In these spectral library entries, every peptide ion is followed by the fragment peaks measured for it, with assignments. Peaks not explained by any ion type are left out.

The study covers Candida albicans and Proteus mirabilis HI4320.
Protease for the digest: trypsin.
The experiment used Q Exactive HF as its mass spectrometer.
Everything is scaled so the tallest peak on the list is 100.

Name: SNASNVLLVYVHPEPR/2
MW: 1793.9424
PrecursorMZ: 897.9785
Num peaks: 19
136.08 19 imm(Y)
175.12 24 y1
186.09 17 int(NA)
202.08 83 b2
214.12 13 int(NV)
255.11 8 b3-H2O
255.14 16 y2-NH3
272.17 100 y2
273.12 41 b3
301.15 14 int(SNV)
456.19 12 b5-H2O
498.27 57 y4
556.24 21 b6-NH3
573.26 18 b6
635.33 37 y5
669.32 13 b7-NH3
734.39 28 y6
996.52 51 y8
1109.60 52 y9
Estimated probability: 99%